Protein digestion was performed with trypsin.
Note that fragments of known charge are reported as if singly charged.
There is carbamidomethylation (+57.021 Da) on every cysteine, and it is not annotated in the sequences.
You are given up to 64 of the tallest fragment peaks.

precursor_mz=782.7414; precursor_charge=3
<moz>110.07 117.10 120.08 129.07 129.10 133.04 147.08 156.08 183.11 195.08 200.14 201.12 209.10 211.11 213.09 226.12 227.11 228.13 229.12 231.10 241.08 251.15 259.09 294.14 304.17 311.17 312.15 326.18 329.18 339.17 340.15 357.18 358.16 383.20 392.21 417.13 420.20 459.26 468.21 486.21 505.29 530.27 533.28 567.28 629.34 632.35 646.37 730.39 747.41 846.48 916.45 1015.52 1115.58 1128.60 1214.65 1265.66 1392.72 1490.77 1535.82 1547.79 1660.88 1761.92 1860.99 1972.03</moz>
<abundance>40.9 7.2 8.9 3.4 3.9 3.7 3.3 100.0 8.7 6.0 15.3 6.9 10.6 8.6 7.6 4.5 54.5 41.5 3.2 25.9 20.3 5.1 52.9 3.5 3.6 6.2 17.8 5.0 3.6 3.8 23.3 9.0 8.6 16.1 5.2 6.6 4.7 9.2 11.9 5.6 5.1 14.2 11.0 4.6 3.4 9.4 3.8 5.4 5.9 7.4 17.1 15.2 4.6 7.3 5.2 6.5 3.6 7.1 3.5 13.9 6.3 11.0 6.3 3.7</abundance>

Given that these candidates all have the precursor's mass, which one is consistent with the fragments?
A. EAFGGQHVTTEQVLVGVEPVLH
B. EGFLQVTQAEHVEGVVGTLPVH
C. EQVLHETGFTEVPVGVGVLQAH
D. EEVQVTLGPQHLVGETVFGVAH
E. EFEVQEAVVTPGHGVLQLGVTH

D, EEVQVTLGPQHLVGETVFGVAH. A count of matched b and y ions gives 1 for A, 1 for B, 4 for C, 19 for D and 3 for E.

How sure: 99%
Fragment matches: 156.08 -> y1 +H; 227.11 -> y2 +A; 326.18 -> y3 +V; 383.20 -> y4 +G; 530.27 -> y5 +F; 629.34 -> y6 +V; 730.39 -> y7 +T; 916.45 -> y9 +GE; 1015.52 -> y10 +V; 1128.60 -> y11 +L; 1265.66 -> y12 +H; 1490.77 -> y14 +PQ; 1547.79 -> y15 +G; 1660.88 -> y16 +L; 1761.92 -> y17 +T; 1860.99 -> y18 +V; 259.09 -> b2 +EE; 358.16 -> b3 +V; 486.21 -> b4 +Q; 209.10 -> y2-H2O; 1972.03 -> y19-NH3; 241.08 -> b2-H2O; 340.15 -> b3-H2O; 468.21 -> b4-H2O; 567.28 -> b5-H2O; 231.10 -> a2; 183.11 -> internal VT-H2O; 200.14 -> internal VQ-CO; 201.12 -> internal VT; 211.11 -> internal EV-H2O; 226.12 -> internal PQ; 228.13 -> internal VQ; 229.12 -> internal EV; 251.15 -> internal HL; 304.17 -> internal VFG; 311.17 -> internal QVT-H2O; 329.18 -> internal QVT; 339.17 -> internal EVQ-H2O; 357.18 -> internal EVQ; 420.20 -> internal GPQH; 632.35 -> internal PQHLVG; 110.07 -> imm H; 120.08 -> imm F